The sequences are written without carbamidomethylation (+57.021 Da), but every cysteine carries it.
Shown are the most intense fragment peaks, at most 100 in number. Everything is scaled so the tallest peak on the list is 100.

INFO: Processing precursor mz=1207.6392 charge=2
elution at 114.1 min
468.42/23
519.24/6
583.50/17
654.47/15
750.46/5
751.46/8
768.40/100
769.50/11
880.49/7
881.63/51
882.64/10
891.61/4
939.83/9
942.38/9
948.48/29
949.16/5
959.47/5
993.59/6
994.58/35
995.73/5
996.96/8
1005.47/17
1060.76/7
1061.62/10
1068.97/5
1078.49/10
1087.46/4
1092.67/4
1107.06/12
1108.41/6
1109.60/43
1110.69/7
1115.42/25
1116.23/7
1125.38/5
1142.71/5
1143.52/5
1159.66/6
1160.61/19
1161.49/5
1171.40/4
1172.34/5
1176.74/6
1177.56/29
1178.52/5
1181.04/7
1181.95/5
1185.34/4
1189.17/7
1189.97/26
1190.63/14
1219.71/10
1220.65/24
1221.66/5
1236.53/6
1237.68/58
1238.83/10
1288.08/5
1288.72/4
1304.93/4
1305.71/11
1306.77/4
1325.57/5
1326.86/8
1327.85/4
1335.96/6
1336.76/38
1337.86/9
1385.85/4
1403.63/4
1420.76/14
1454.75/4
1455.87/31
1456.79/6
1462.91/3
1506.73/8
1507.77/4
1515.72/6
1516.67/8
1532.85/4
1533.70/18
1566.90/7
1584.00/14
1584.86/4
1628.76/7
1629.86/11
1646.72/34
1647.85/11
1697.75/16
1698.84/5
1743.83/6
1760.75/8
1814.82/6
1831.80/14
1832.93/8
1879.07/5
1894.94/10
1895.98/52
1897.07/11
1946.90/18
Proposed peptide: DAVLAIANVDVRNFEQVENAVK [low, 60%]
Precursor neutral mass: 2413.264 Da
Marked peaks:
ion	m/z
b6	583.50
b7	654.47
b8-H2O	750.46
b8-NH3	751.46
b8	768.40
b8 M+1	769.50
y10-H2O	1159.66
y10-NH3	1160.61
y10-NH3 M+1	1161.49
y10	1177.56
y10 M+1	1178.52
b12-H2O	1219.71
b12-NH3	1220.65
b12-NH3 M+1	1221.66
b12	1237.68
b12 M+1	1238.83
y14-H2O	1628.76
y14-NH3	1629.86
y14	1646.72
y14 M+1	1647.85
y15-NH3	1743.83
y15	1760.75
y16-NH3	1814.82
y16	1831.80
y16 M+1	1832.93

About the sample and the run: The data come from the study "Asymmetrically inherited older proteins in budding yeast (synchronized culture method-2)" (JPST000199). The analysed material came from Saccharomyces cerevisiae. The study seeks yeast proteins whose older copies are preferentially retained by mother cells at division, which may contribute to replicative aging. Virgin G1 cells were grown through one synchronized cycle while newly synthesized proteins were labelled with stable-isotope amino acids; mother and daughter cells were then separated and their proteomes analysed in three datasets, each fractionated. Experimental condition: run type: fraction series; material: mother cells; time: one synchronized cell cycle from virgin G1 cells; fraction: 3. Digested with trypsin. Note that the instrument was LTQ Orbitrap. The fragment scans are low resolution (about ±0.5 m/z).